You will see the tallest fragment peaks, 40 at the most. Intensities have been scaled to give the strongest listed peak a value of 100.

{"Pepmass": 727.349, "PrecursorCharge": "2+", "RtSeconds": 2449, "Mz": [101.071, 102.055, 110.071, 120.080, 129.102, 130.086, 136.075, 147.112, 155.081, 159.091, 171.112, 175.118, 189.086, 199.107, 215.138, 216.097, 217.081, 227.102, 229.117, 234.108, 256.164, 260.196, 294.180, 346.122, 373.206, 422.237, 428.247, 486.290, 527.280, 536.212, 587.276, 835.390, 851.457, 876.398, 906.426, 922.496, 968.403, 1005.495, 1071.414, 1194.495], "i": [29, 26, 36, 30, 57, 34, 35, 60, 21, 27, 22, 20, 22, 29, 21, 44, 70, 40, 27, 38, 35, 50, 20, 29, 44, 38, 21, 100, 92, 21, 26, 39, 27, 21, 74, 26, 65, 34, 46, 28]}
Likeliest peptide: SEEWAHLDPEIK 99%
Modifications: none
Calculated monoisotopic mass: 1452.6885 Da
Explained intensity: 43%
Bond coverage: 7 of 11
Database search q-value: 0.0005
Measured neutral mass: 1452.683 Da
Termini: one end was not made by the enzyme
Order not fixed by the main ion series: S1-E2, H6-D8, P9-E10
Labelled peaks:
147.112  y1
260.196  y2
486.290  y4
851.457  y7
922.496  y8
217.081  b2
346.122  b3
968.403  b8
1194.495  b10
129.102  y1-H2O
130.086  y1-NH3
189.086  a2
102.055  E immonium
110.071  H immonium
159.091  W immonium

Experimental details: The origin of the sample is Actinia fragacea. Recorded for this sample: extract: SDT buffer protein extract, trypsin digest. For digestion, trypsin was used. Fragment spectra were generated by HCD and measured on Q Exactive HF.